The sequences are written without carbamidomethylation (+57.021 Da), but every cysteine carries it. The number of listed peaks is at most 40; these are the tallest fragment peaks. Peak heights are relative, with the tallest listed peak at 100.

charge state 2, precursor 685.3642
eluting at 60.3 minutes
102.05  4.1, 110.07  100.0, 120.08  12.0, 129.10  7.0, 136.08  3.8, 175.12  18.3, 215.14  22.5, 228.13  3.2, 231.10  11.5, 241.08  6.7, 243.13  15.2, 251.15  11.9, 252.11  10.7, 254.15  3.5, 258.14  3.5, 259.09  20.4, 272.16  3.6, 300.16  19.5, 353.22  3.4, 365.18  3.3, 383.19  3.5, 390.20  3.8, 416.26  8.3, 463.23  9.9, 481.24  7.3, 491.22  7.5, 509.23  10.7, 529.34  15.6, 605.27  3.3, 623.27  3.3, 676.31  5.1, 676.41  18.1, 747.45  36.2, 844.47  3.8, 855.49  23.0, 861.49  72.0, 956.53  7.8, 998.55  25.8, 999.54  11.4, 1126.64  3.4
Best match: EELHNAFLQLR
Estimated confidence: almost certain
Close rivals: n/a
Modified residues: none | Precursor mass error: -0.8 ppm | Intensity explained: 73% | Organism: Helicobacter pylori | Measured neutral mass: 1368.714 Da
Peak assignments:
102.05	a1
110.07	H immonium
120.08	F immonium
175.12	y1
231.10	a2
241.08	b2-H2O
251.15	int LH
252.11	int HN
259.09	b2
416.26	y3
481.24	a4
491.22	b4-H2O
509.23	b4
529.34	y4
605.27	b5-H2O
623.27	b5
676.31	b6-H2O
676.41	y5
747.45	y6
844.47	y7-NH3
861.49	y7
998.55	y8
Probably co-isolated: IEGLTPAIAIDQK (2+), giving b2 243.13, b3 300.16, y3 390.20, y8 855.49, y11 1126.64

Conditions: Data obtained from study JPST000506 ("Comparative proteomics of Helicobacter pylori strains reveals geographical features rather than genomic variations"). Sample conditions: organism: Helicobacter pylori. enzyme=trypsin.